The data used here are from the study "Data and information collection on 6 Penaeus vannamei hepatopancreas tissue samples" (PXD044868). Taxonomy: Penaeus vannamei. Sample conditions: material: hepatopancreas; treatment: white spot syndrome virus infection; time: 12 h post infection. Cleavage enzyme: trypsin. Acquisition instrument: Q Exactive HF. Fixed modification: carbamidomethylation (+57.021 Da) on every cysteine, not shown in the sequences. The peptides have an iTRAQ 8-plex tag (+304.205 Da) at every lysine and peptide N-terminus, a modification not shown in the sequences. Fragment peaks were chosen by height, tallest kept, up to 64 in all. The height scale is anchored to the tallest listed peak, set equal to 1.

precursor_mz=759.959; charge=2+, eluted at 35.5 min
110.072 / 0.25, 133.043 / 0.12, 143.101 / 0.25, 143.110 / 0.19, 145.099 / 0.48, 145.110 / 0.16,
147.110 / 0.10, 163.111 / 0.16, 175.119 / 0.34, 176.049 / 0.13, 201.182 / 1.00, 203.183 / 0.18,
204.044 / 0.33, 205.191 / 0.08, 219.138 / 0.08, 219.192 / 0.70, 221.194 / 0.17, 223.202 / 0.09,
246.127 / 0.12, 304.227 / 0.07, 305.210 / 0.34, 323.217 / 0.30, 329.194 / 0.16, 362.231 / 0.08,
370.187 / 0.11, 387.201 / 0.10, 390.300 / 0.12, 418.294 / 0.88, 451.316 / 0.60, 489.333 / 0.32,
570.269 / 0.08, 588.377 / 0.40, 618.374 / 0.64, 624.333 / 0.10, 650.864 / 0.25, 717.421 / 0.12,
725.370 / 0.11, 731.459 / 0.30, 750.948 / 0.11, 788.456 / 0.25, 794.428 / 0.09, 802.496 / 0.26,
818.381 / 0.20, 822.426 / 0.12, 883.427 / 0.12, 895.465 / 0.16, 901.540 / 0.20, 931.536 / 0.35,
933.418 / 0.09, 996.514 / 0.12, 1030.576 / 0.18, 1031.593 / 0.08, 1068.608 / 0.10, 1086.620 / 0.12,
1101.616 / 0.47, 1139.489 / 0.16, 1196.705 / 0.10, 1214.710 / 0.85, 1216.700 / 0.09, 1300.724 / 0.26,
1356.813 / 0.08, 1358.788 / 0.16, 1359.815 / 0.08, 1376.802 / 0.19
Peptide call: ALEIAEHK
Conf.: 60%
Alternative assignments: LAEIAEHK - 40%
The order of two neighbouring residues is in doubt.
Observed mass: 1517.903 Da
Annotated peaks for the leading candidate: y1+ at 451.316, y2+ at 588.377, y3+ at 717.421, y4+ at 788.456, y5+ at 901.540, y6+ at 1030.576, b2+ at 489.333, b3+ at 618.374, b4+ at 731.459, b5+ at 802.496, b6+ at 931.536, b7+ at 1068.608, precursor-H2O++ at 750.948, Imm-H at 110.072, tag ion at 305.210